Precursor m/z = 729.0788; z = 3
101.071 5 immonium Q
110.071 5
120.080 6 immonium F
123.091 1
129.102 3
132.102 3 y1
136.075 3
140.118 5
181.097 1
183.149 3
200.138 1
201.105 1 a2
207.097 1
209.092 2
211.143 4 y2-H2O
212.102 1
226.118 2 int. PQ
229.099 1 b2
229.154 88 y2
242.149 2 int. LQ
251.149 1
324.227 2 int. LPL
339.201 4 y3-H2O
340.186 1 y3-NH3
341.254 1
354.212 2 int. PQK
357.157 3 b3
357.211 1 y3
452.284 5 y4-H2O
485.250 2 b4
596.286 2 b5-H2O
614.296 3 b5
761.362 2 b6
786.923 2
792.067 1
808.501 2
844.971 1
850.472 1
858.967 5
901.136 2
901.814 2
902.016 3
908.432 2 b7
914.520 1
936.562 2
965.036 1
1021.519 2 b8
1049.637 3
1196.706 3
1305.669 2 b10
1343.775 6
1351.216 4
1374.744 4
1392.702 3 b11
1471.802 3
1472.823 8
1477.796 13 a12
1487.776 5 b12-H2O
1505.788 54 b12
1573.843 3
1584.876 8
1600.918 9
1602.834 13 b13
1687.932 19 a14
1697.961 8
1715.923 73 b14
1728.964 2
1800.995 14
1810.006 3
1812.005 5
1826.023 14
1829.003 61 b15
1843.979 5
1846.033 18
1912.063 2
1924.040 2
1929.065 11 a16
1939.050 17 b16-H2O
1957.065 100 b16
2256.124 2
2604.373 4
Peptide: MPQKEFFLQRSLPLLQPL
Match confidence: confident
Mods: none
Monoisotopic mass: 2184.2129 Da
Mass error: +0.8 ppm
Bond coverage: 15 of 17
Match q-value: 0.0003
Protein: Phosphoribosylformylglycinamidine synthase (PFAS, F1N4K1)
Location: 665-682
Taxon: Bos taurus
Neutral mass: 2184.215 Da
Order not shown by the fragments: M1-P2, Q9-R10

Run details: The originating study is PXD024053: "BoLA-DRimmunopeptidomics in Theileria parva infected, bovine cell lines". In terms of species, the sample is from Bos taurus. Cell lysis, BoLA-I depletion then BoLA-DR immunoaffinity capture (ILA-21), acid elution, RP-HPLC fractionation with odd/even pooling; nanoLC-MS/MS on PepMap C18, HCD top20 on Orbitrap Fusion Lumos or Q Exactive HF-X. Digestion protocol: none (no protease).